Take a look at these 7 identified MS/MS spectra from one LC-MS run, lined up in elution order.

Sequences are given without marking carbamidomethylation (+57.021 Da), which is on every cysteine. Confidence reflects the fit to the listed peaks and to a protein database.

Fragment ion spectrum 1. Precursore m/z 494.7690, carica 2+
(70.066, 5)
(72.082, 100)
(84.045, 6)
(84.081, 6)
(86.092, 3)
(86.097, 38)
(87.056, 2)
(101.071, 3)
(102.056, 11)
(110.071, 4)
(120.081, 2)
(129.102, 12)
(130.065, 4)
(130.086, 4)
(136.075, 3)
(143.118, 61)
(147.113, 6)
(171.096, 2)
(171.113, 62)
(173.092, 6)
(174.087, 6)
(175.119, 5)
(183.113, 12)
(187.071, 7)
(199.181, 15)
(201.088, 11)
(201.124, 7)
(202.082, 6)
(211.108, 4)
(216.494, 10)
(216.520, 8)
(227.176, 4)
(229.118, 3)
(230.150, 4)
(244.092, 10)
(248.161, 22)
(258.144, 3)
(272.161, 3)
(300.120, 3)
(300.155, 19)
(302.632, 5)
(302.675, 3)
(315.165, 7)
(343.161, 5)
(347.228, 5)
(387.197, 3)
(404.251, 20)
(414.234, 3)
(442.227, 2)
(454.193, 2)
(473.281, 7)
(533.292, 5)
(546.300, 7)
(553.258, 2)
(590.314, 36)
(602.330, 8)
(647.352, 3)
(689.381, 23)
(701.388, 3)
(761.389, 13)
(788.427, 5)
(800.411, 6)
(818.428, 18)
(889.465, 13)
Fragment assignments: [(147.113, "y1 +K"), (248.161, "y2 +T"), (347.228, "y3 +V"), (404.251, "y4 +G"), (533.292, "y5 +E"), (590.314, "y6 +G"), (689.381, "y7 +V"), (818.428, "y8 +E"), (889.465, "y9 +A"), (171.113, "b2 +VA"), (300.155, "b3 +E"), (129.102, "y1-H2O"), (130.086, "y1-NH3"), (230.150, "y2-H2O"), (258.144, "y5-H2O²⁺"), (800.411, "y8-H2O"), (143.118, "a2"), (272.161, "a3"), (173.092, "int(AE-CO)"), (183.113, "int(VT-H2O)"), (187.071, "int(GE)"), (201.088, "int(AE)"), (201.124, "int(VT)"), (211.108, "int(EV-H2O)"), (229.118, "int(EV)"), (244.092, "int(GEG)"), (343.161, "int(VGEG)"), (72.082, "imm(V)"), (84.045, "imm(E-H2O)"), (84.081, "imm(K-NH3)"), (102.056, "imm(E)")]
Putative peptide: VAEVGEGVTK, probability 99%
Precursor mass error: -0.2 ppm; Matched intensity: 72%

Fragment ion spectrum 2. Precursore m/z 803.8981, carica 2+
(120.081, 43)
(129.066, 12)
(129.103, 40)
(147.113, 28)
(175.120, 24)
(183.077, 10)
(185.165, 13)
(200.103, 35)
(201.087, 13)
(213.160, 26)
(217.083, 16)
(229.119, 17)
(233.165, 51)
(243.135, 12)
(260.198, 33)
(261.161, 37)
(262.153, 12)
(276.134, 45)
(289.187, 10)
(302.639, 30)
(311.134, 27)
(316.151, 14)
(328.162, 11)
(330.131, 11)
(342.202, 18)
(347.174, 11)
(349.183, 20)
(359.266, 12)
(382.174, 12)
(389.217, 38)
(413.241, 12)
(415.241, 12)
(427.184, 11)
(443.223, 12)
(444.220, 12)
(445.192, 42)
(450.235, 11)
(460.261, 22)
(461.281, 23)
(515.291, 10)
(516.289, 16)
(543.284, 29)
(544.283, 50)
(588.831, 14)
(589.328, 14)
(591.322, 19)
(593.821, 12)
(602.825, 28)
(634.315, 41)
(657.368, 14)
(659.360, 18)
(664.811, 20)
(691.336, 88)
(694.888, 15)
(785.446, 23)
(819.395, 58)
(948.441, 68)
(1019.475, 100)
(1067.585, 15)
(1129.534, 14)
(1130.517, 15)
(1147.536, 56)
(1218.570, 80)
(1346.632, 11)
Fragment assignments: [(175.120, "y1 +R"), (262.153, "y2 +S"), (349.183, "y3 +S"), (450.235, "y4 +T"), (634.315, "y6 +PS"), (691.336, "y7 +G"), (819.395, "y8 +Q"), (948.441, "y9 +E"), (1019.475, "y10 +A"), (1147.536, "y11 +Q"), (1218.570, "y12 +A"), (1346.632, "y13 +Q"), (261.161, "b2 +IF"), (389.217, "b3 +Q"), (460.261, "b4 +A"), (659.360, "b6 +QA"), (1129.534, "y11-H2O"), (1130.517, "y11-NH3"), (664.811, "y13-H2O²⁺"), (443.223, "b4-NH3"), (233.165, "a2"), (183.077, "int(AE-H2O)"), (200.103, "int(QA)"), (201.087, "int(AE)"), (276.134, "int(FQ)"), (328.162, "int(QAQ)"), (347.174, "int(FQA)"), (120.081, "imm(F)")]
Putative peptide: IFQAQAEQGPSTSSR, probability 99%
Precursor mass error: +4.3 ppm; Matched intensity: 58%

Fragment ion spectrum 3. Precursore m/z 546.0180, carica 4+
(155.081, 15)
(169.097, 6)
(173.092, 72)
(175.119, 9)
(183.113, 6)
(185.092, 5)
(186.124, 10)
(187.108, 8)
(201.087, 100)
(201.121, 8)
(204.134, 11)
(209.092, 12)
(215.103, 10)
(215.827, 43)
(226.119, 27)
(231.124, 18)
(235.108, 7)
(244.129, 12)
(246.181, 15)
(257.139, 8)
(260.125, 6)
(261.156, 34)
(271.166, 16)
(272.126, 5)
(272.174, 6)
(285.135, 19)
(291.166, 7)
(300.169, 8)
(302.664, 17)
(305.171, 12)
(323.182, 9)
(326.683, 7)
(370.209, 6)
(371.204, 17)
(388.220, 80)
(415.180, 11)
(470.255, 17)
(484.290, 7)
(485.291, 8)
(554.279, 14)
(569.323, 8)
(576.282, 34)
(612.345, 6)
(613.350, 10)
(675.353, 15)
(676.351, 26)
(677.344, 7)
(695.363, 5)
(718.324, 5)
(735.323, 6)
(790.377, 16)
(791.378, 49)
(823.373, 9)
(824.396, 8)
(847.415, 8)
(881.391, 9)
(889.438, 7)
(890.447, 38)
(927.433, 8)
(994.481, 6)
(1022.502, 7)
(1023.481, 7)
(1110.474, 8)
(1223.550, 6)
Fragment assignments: [(261.156, "y2 +NK"), (554.279, "y9²⁺"), (186.124, "b2 +GK"), (323.182, "b3 +H"), (470.255, "b4 +F"), (569.323, "b5 +V"), (927.433, "b9"), (244.129, "y2-NH3"), (847.415, "y15-H2O²⁺"), (169.097, "b2-NH3"), (305.171, "b3-H2O")]
Putative peptide: GKHFVEGGDFGNRENYINK, probability 90%
Precursor mass error: +1.4 ppm; Matched intensity: 14%

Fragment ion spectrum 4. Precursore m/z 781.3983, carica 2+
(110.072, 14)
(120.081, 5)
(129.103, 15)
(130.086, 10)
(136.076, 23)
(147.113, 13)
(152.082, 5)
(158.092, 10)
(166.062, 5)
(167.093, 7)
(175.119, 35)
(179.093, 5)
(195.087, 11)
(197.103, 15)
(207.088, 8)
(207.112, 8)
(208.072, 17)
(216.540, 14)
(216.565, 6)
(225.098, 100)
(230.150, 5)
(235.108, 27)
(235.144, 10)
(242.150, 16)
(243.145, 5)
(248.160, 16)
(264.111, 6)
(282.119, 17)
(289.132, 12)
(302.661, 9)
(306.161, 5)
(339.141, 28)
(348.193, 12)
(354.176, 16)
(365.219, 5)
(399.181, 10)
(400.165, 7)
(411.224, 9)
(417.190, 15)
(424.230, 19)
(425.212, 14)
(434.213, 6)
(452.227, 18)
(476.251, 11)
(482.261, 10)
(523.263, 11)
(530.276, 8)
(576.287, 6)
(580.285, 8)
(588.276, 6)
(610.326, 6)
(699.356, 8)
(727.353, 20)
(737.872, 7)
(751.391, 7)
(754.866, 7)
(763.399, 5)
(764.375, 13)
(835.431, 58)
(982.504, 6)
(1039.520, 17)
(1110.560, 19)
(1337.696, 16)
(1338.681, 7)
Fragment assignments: [(147.113, "y1 +K"), (248.160, "y2 +T"), (411.224, "y3 +Y"), (482.261, "y4 +A"), (610.326, "y5 +Q"), (835.431, "y8 +PGA"), (982.504, "y9 +F"), (1039.520, "y10 +G"), (1110.560, "y11 +A"), (1337.696, "y14 +GGI"), (737.872, "y15²⁺ +H"), (225.098, "b2 +SH"), (282.119, "b3 +G"), (339.141, "b4 +G"), (452.227, "b5 +I"), (523.263, "b6 +A"), (580.285, "b7 +G"), (727.353, "b8 +F"), (576.287, "b13²⁺"), (129.103, "y1-H2O"), (130.086, "y1-NH3"), (230.150, "y2-H2O"), (207.088, "b2-H2O"), (264.111, "b3-H2O"), (434.213, "b5-H2O"), (197.103, "a2"), (424.230, "a5"), (699.356, "a8"), (167.093, "int(HG-CO)"), (195.087, "int(HG)"), (207.112, "int(AY-CO)"), (235.108, "int(AY)"), (242.150, "int(GIA)"), (354.176, "int(PGAQ)"), (425.212, "int(PGAQA)"), (588.276, "int(PGAQAY)"), (110.072, "imm(H)"), (120.081, "imm(F)"), (136.076, "imm(Y)")]
Putative peptide: SHGGIAGFPGAQAYTK, probability 90%
Precursor mass error: +8.7 ppm; Matched intensity: 72%

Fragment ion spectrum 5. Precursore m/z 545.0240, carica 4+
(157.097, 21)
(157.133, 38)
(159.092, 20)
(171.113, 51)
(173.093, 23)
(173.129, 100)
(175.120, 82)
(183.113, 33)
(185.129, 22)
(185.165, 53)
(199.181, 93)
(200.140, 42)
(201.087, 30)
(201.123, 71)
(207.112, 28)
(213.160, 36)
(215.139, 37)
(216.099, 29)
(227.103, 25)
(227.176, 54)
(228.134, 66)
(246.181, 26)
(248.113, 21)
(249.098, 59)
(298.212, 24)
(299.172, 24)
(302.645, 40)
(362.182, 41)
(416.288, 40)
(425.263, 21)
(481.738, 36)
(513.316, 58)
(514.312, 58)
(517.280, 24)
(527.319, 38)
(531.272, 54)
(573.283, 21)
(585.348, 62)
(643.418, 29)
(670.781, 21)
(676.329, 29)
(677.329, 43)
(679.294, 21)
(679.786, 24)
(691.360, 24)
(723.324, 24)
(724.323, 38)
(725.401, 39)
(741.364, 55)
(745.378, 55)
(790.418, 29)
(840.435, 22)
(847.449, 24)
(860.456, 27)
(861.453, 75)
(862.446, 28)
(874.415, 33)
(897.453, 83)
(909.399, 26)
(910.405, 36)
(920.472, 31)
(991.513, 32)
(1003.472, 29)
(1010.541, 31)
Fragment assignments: [(514.312, "y5"), (585.348, "y6 +A"), (745.378, "y7 +C"), (874.415, "y8 +E"), (1003.472, "y9 +E"), (691.360, "b6"), (481.738, "b9²⁺ +AAE"), (531.272, "b10²⁺ +V")]
Putative peptide: RSGKFDAAEVIEECAGRPGK, probability 90%
Precursor mass error: -1.2 ppm; Matched intensity: 14%

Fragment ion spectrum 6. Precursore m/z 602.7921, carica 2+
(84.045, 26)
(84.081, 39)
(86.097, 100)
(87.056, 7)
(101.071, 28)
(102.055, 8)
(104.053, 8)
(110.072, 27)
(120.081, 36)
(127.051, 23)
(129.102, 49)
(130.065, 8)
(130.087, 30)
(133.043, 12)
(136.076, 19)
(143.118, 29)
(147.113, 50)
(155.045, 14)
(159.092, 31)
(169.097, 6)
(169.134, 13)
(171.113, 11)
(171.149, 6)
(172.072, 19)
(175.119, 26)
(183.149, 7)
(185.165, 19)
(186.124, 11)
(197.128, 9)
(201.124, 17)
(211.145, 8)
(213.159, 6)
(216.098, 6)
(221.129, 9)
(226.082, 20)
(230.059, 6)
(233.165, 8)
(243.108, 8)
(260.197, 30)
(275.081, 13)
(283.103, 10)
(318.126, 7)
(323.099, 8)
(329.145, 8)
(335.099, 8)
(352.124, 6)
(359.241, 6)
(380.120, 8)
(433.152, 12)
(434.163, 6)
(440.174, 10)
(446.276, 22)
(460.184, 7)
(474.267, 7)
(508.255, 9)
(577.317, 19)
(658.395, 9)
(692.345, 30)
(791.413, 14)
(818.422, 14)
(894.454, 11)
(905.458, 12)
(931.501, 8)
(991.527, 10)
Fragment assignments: [(147.113, "y1 +K"), (260.197, "y2 +L"), (446.276, "y3 +W"), (577.317, "y4 +M"), (692.345, "y5 +D"), (791.413, "y6 +V"), (905.458, "y7 +N"), (172.072, "b2 +GN"), (129.102, "y1-H2O"), (130.087, "y1-NH3"), (508.255, "y8-H2O²⁺"), (155.045, "b2-NH3"), (283.103, "b3-NH3"), (329.145, "int(NVD)"), (433.152, "int(DMW)"), (460.184, "int(NVDM)"), (84.045, "imm(Q-NH3)"), (84.081, "imm(K-NH3)"), (86.097, "imm(L/I)"), (87.056, "imm(N)"), (101.071, "imm(Q)"), (104.053, "imm(M)"), (159.092, "imm(W)")]
Putative peptide: GNQNVDMWLK, probability 99%
Precursor mass error: -0.8 ppm; Matched intensity: 54%

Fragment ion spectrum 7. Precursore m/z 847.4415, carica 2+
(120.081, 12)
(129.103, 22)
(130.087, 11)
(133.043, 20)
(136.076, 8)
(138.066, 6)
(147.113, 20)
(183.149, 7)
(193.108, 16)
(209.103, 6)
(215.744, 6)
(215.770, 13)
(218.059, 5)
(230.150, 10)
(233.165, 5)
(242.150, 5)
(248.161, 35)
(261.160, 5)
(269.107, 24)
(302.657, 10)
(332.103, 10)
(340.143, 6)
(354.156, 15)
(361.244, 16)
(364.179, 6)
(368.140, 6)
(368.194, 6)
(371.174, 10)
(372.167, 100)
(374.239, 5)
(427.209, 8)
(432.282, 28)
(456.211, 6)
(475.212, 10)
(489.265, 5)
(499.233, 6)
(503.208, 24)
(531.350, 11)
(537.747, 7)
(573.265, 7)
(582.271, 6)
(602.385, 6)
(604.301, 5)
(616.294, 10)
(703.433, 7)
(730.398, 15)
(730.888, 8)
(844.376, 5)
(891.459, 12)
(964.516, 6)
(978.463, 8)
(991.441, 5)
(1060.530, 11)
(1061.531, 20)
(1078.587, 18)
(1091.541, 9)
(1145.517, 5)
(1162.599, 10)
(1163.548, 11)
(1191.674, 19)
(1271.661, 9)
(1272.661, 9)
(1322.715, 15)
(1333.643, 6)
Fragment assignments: [(147.113, "y1 +K"), (248.161, "y2 +T"), (361.244, "y3 +L"), (432.282, "y4 +A"), (531.350, "y5 +V"), (602.385, "y6 +A"), (703.433, "y7 +T"), (1078.587, "y10 +NNF"), (1191.674, "y11 +I"), (1322.715, "y12 +M"), (730.398, "y13²⁺ +H"), (372.167, "b3 +YAH"), (503.208, "b4 +M"), (616.294, "b5 +I"), (844.376, "b7 +NN"), (991.441, "b8 +F"), (1163.548, "b10 +TA"), (582.271, "b10²⁺"), (1333.643, "b12 +VA"), (129.103, "y1-H2O"), (130.087, "y1-NH3"), (230.150, "y2-H2O"), (354.156, "b3-H2O"), (537.747, "b9-H2O²⁺"), (1145.517, "b10-H2O"), (573.265, "b10-H2O²⁺"), (475.212, "a4"), (209.103, "int(AH)"), (242.150, "int(AVA)"), (269.107, "int(HM)"), (340.143, "int(AHM)"), (120.081, "imm(F)"), (136.076, "imm(Y)")]
Putative peptide: YAHMINNFTAVALTK, probability 99%
Precursor mass error: +1.6 ppm; Matched intensity: 65%

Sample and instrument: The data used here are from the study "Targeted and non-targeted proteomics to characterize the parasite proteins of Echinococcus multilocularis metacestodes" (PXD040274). Sample source (organism): Echinococcus multilocularis. The study characterises the proteome of in vitro grown Echinococcus multilocularis metacestodes, comparing vesicle tissue, vesicle fluid and conditioned culture medium, plus vesicle fluid from infected mice, and uses targeted proteomics to follow uptake of HA-tagged antigen B subunits. enzyme=trypsin. Fragmentation type: HCD.